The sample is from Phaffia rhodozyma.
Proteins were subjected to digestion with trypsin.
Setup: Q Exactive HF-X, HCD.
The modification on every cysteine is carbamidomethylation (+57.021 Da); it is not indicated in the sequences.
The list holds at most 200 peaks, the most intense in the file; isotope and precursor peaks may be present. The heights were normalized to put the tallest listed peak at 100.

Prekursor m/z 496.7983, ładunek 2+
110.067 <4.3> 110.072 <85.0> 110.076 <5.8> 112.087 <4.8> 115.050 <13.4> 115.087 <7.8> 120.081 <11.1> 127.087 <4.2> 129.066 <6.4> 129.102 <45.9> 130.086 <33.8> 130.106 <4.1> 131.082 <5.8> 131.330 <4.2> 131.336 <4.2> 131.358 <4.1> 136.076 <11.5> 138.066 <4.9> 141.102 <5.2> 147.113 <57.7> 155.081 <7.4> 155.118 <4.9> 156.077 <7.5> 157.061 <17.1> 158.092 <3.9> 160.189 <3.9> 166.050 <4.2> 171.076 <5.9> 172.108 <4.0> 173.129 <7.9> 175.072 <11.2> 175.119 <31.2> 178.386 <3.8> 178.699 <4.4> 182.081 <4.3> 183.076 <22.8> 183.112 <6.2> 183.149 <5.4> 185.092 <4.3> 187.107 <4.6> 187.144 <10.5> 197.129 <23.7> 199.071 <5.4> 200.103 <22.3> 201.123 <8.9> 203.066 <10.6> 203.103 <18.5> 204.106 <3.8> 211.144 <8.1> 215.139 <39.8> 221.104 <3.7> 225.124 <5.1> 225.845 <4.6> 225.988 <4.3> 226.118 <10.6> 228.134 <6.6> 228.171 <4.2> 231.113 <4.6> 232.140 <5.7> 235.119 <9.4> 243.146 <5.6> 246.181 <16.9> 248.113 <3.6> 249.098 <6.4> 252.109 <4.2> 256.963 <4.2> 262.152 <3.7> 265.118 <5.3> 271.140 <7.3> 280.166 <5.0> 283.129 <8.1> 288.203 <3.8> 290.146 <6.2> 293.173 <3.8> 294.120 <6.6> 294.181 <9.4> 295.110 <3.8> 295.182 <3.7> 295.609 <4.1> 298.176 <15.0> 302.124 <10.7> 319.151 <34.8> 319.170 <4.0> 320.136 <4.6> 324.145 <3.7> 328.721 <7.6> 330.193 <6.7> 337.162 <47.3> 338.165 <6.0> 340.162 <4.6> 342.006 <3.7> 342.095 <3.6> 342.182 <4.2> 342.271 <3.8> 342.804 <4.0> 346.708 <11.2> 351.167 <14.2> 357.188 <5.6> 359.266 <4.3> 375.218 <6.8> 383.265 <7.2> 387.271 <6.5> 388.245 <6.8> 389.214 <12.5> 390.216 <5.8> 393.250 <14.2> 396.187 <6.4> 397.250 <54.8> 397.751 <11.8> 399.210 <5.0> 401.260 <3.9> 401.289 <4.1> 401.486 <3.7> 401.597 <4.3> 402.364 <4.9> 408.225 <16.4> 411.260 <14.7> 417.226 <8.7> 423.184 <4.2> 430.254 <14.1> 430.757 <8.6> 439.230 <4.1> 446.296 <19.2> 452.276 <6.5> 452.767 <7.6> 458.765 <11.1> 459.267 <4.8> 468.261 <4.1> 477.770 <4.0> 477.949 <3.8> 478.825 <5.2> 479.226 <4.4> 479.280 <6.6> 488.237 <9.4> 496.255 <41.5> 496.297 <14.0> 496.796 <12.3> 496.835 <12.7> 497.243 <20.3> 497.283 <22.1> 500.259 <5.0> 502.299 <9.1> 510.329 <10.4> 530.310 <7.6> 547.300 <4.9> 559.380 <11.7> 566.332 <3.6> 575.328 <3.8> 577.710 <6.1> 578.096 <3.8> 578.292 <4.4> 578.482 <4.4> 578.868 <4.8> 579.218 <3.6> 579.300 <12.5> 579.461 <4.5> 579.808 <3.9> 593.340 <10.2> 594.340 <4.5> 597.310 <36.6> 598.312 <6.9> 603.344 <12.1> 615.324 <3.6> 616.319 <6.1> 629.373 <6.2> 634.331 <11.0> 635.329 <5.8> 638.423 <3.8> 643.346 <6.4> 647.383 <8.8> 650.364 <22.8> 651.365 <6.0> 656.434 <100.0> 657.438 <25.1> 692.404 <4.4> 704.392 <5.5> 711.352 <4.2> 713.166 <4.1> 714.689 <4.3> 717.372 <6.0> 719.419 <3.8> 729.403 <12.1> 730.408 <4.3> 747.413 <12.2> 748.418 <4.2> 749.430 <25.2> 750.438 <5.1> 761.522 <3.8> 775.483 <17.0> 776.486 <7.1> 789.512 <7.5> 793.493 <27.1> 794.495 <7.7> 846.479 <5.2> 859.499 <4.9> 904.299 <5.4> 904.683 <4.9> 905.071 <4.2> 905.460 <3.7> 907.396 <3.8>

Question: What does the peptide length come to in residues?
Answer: 9 amino acid residues.

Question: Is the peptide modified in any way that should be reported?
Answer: No reportable modification.

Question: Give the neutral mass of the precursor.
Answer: Using (m/z − 1.00728) × 2, the mass is 991.582 Da.

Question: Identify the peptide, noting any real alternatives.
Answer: AQHPISIVK
Reliability: 99%
Alternatives: nothing close

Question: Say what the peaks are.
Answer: 656.434 (y6), 110.072 (H immonium), 147.113 (y1), 397.250 (y7^2), 337.162 (b3), 129.102 (y1-H2O), 215.139 (y4-NH3^2), 319.151 (b3-H2O), 130.086 (y1-NH3), 793.493 (y7), 657.438 (y6 iso1), 183.076 (b2-NH3), 200.103 (b2), 446.296 (y4), 775.483 (y7-H2O), 246.181 (y2), 298.176 (int PIS), 411.260 (int PISI), 496.796 (prec^2), 747.413 (b7), 729.403 (b7-H2O), 397.751 (y7^2 iso1), 559.380 (y5), 634.331 (b6), 510.329 (int PISIV), 235.119 (int HP), 201.123 (int IS), 211.144 (int PI), 173.129 (int IS-CO), 794.495 (y7 iso1), 452.767 (y8-NH3^2), 328.721 (y6^2), 776.486 (y7-H2O iso1), 388.245 (y7-H2O^2), 452.276 (y8-H2O^2), 183.112 (int IS-H2O), 616.319 (b6-H2O), 338.165 (b3 iso1), 635.329 (b6 iso1), 183.149 (int PI-CO), 846.479 (b8), 280.166 (int PIS-H2O), 547.300 (b5), 320.136 (b3-NH3), 730.408 (b7-H2O iso1), 359.266 (y3), 748.418 (b7 iso1), 228.171 (y2-H2O), 130.106 (y1-H2O iso1), 172.108 (a2), 719.419 (a7), 638.423 (y6-H2O)

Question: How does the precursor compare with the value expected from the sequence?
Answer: Taking 496.7980 as the calculated m/z, the error equals +0.6 ppm.

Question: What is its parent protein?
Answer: Elongation factor Ts, mitochondrial (TSF1, A0A0F7SVQ7), residues 39 to 47.